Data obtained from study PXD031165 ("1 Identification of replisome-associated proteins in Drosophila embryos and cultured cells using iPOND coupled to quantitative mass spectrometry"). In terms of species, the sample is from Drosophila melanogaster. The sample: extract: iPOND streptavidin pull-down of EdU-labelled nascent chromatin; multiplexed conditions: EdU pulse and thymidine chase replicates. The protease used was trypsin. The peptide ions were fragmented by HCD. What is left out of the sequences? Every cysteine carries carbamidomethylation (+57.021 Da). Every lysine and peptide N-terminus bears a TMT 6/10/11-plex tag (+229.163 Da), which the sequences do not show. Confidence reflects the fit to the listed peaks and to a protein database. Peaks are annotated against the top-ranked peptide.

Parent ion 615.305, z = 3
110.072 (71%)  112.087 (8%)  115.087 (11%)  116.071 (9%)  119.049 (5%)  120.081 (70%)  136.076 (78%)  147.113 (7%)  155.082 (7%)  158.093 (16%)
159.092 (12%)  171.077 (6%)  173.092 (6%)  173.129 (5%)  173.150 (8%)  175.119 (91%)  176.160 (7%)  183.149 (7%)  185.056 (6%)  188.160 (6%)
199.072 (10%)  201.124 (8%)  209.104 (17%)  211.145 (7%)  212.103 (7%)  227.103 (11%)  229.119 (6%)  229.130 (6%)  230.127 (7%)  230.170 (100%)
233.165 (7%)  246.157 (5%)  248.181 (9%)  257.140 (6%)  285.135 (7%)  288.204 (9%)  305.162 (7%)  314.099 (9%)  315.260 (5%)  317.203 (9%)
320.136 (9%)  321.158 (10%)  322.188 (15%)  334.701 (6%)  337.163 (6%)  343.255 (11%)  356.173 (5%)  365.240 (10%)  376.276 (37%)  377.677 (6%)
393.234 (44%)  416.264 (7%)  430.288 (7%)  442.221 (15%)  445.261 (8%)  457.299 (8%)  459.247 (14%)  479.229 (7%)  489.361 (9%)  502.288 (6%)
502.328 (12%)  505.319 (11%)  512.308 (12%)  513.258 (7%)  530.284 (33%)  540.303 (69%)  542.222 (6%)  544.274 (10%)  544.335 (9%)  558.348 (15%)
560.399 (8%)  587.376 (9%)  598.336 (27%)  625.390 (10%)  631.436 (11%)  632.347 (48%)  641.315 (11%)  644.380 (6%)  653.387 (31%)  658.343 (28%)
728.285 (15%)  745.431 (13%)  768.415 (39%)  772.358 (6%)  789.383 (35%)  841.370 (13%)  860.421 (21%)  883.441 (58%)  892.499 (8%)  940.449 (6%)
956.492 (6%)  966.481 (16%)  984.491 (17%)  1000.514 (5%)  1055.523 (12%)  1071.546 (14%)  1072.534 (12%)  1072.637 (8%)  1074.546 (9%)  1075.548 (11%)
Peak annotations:
230.170  whole tag
175.119  y1
136.076  imm(Y)
110.072  imm(H)
120.081  imm(F)
540.303  b2
883.441  b5
393.234  b1
768.415  b4
789.383  y6
530.284  y4
653.387  b3
658.343  y5
860.421  y7
209.104  internal AH
984.491  b6
966.481  b6-H2O
158.093  y1-NH3
442.221  y3-NH3
322.188  y2
459.247  y3
512.308  a2
1055.523  b7
641.315  y5-NH3
321.158  y5-NH3^2
625.390  a3
365.240  a1
201.124  internal ID-CO
112.087  imm(R-NH3)
305.162  y2-NH3
513.258  y4-NH3
285.135  internal HF
155.082  internal TA-H2O
230.127  y3^2
173.092  internal TA
257.140  internal HF-CO
337.163  internal QAH
229.119  internal ID
956.492  a6
772.358  y6-NH3
356.173  internal AHF
Assignment: YFIDDTAMQAHFR
Assignment confidence: secure
Alternative assignments: none
Molecular formula: C81[13C]4H123N20[15N]O23S
Backbone bonds with an ion: 12 of 12
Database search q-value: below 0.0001
Source protein: Zinc finger protein 593 homolog (CG3224, Q9W3Y0)
Residues: 67-79
Observed mass: 1842.893 Da
Stretches of unproven order: none